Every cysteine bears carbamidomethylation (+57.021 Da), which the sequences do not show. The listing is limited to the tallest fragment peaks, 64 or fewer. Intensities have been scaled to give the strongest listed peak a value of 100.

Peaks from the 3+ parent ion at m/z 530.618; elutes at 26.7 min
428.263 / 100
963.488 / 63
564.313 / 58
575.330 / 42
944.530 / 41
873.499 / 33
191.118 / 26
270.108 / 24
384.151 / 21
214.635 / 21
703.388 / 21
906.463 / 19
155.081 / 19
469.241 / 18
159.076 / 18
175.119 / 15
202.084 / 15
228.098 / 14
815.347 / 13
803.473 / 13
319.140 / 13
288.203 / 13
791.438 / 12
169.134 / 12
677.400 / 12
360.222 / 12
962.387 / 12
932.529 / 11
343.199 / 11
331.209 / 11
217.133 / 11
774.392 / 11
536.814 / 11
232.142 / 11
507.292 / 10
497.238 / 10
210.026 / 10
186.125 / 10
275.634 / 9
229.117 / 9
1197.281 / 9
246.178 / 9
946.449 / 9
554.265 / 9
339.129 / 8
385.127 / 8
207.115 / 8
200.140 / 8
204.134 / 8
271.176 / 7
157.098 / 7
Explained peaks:
mz,ion
175.119,y(1)
232.142,y(2)
331.209,y(3)
428.263,y(4)
214.635,y(4)^2+
575.330,y(5)
703.388,y(6)
873.499,y(8)
944.530,y(9)
536.814,y(10)^2+
159.076,b(2)
228.098,b(3)-H2O
271.176,internal AKA
Candidate: GTSNSAKAGLQFPVGR
How sure: 99%
Next best: none
PTMs: none
Elemental formula: C68H112N22O22
Theoretical neutral mass: 1588.8322 Da
Share of listed intensity explained: 38%
Bond coverage: 10 of 15
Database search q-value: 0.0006
Order not shown by the fragments: G1-T2, S3-A6, G9-L10

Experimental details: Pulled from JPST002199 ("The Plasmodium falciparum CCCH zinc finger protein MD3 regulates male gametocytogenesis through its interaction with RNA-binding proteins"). Recorded for this sample: organism: Plasmodium falciparum. The proteins were cleaved with trypsin. Note that fragmentation was by HCD.